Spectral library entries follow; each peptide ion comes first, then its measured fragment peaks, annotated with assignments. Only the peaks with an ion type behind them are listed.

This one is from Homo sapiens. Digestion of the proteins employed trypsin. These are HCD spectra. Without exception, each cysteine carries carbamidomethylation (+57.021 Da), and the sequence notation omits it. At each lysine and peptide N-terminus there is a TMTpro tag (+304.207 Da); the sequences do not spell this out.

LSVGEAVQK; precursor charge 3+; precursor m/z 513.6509
<pre>
143.118, 131 internal AV-CO
159.076, 42 internal GE-CO
171.112, 45 internal AV
173.091, 33 internal EA-CO
187.071, 336 internal GE
201.087, 51 internal EA
226.164, 53 y1^2+
228.134, 55 internal VQ
258.108, 95 internal GEA
281.678, 196 y2-NH3^2+
290.193, 40 y2^2+
305.215, 229 intact tag
331.214, 72 y3-NH3^2+
390.304, 89 a1
418.299, 383 b1
451.320, 971 y1
487.321, 146 b2-H2O
505.331, 506 b2
561.369, 119 y2-H2O
562.352, 438 y2-NH3
576.409, 75 a3
579.378, 782 y2
586.388, 188 b3-H2O
604.399, 419 b3
643.409, 49 b4-H2O
661.421, 679 b4
678.449, 144 y3
749.487, 31 y4
762.470, 155 a5
790.462, 1000 b5
833.502, 77 a6
861.499, 579 b6
960.570, 44 b7
</pre>
Reliability: 99%

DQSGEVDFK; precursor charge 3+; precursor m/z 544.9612
<pre>
120.081, 597 immonium F
145.061, 49 internal SG
159.076, 51 internal GE-CO
187.071, 221 internal GE
187.107, 60 internal VD-CO
215.102, 95 internal VD
274.103, 62 internal SGE
299.698, 57 y2^2+
305.215, 143 intact tag
420.242, 392 b1
451.320, 1000 y1
520.306, 37 a2
548.299, 336 b2
598.388, 566 y2
617.322, 51 b3-H2O
635.331, 299 b3
664.357, 35 a4
674.344, 57 b4-H2O
675.329, 28 b4-NH3
692.352, 519 b4
695.406, 68 y3-H2O
713.414, 562 y3
793.399, 292 a5
803.385, 24 b5-H2O
812.482, 73 y4
821.395, 874 b5
920.462, 25 b6
1035.488, 124 b7
</pre>
Reliability: 99%

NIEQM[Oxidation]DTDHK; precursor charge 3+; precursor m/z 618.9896
<pre>
110.071, 783 immonium H
294.694, 404 y2^2+
305.216, 418 intact tag
352.207, 70 y3^2+
402.732, 116 y4^2+
419.260, 410 b1
451.321, 1000 y1
460.244, 63 y5^2+
504.349, 149 a2
532.343, 520 b2
588.379, 373 y2
597.655, 346 parent-CH4SO^3+
633.391, 103 a3
661.385, 510 b3
703.407, 192 y3
761.448, 111 a4
789.442, 321 b4
804.456, 100 y4
919.479, 119 y5
987.508, 170 b6-CH4SO
1002.519, 92 y6-CH4SO
1203.578, 194 b8-CH4SO
</pre>
Reliability: 99%

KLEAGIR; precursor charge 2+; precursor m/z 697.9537
<pre>
158.092, 78 y1-NH3
175.119, 754 y1
305.215, 109 intact tag
345.223, 85 y3
416.261, 1000 y4
525.846, 65 b4^2+
545.302, 91 y5
554.356, 123 b5^2+
610.895, 72 b6^2+
658.386, 144 y6
688.948, 67 parent-H2O^2+
689.441, 558 parent-NH3^2+
737.516, 150 b1
850.602, 73 b2
979.647, 212 b3
1107.704, 134 b5
</pre>
Reliability: 99%